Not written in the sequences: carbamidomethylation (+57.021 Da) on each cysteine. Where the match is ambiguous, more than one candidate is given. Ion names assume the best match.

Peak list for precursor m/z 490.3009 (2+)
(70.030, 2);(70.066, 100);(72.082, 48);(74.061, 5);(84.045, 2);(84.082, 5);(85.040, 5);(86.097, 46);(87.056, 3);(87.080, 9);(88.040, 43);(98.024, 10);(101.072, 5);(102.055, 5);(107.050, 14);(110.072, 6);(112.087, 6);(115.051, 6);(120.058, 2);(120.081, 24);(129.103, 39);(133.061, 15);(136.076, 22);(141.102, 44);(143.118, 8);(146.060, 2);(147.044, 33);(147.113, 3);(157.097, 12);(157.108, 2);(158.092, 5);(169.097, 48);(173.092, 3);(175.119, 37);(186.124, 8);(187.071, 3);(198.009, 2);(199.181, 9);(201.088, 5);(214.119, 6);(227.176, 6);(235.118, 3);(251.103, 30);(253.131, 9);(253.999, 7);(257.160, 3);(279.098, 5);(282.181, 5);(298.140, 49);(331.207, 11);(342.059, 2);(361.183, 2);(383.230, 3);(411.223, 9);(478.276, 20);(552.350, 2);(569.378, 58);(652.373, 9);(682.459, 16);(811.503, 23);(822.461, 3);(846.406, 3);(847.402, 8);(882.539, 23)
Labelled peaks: {"Imm-P": 70.066, "y5": 569.378, "b3": 298.140, "b2": 169.097, "Imm-L/I": 86.097, "a2": 141.102, "y1": 175.119, "y7": 811.503, "y8": 882.539, "y6": 682.459, "b4": 411.223, "Imm-R-NH3": 112.087, "y1-NH3": 158.092, "PLA internal": 282.181, "AE internal": 201.088, "Imm-E": 102.055, "AE-CO internal": 173.092, "a4": 383.230, "Imm-E-H2O": 84.045, "y5-NH3": 552.350, "y1-H2O": 157.108}
Peptide candidates: {"PAELPLALR": 0.99}
Mods: none | Formula: C45H78N12O12 | Theoretical neutral mass: 978.5862 Da | Precursor error: +1.1 ppm | Source protein: SH3, type 3 domain protein (Pden_0401, A1AZ21) | Residues: 98-106 | Precursor neutral mass: 978.587 Da

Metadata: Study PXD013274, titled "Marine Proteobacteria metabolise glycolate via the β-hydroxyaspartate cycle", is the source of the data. The sample was taken from Paracoccus denitrificans PD1222. The sample: strain: PD1222; material: cells; time: mid-exponential phase; extract: SDS lysate, tryptic peptides (SP3). Cleavage enzyme: trypsin. Instrument: Q Exactive.